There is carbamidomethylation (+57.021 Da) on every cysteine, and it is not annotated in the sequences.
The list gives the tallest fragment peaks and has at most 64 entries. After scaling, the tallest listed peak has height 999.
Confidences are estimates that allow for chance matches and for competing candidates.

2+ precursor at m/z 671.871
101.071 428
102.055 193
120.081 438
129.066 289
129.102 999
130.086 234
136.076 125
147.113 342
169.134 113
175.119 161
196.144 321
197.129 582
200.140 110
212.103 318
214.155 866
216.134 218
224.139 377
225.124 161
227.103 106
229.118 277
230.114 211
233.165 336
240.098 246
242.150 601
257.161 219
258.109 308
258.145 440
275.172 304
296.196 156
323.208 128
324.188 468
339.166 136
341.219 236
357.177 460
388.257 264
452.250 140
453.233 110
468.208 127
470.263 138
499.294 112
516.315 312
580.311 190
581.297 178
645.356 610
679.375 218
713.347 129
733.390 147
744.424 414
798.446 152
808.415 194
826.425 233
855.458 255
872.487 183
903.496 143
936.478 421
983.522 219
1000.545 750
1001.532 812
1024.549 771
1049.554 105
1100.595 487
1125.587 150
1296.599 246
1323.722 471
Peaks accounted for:
ion	m/z
y1 +K	147.113
y3 +QI	388.257
y7	733.390
y9 +GL	903.496
y9 2+	452.250
y10 +P	1000.545
b2 +QT	230.114
y1-H2O	129.102
y1-NH3	130.086
y10-NH3	983.522
b2-H2O	212.103
b7-H2O	679.375
a1	101.071
Interpretation: QTLPGLSNGSQIK [50%] or QTLPGLSNGSIQK [40%]
Observed mass: 1341.727 Da
Apparently also in the isolation window: QLVEQVEQIQK (2+, m/z 671.37): b2 242.150, y2 275.172, b3 341.219, b4 470.263, y4 516.315, y5 645.356, y6 744.424, y7 872.487, y8 1001.532, y9 1100.595

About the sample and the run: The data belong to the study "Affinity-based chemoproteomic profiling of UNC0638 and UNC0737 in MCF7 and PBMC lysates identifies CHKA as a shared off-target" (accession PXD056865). The biological source of the sample is Homo sapiens. Affinity-based chemoproteomics was used to find protein targets of the G9a/GLP inhibitor UNC0638 and its inactive control UNC0737. A biotinylated UNC0638 analogue on streptavidin beads enriched binders from MCF7 or PBMC lysates pre-incubated with DMSO, UNC0638 or UNC0737 as competitors. The sample: strain: MCF7; material: whole cell lysate; extract: affinity pull-down on immobilised UNC0965 (biotinylated UNC0638). The sample was digested using trypsin. Instrument: Q Exactive. Where isotope peaks gave a fragment's charge, it was converted to its singly charged m/z.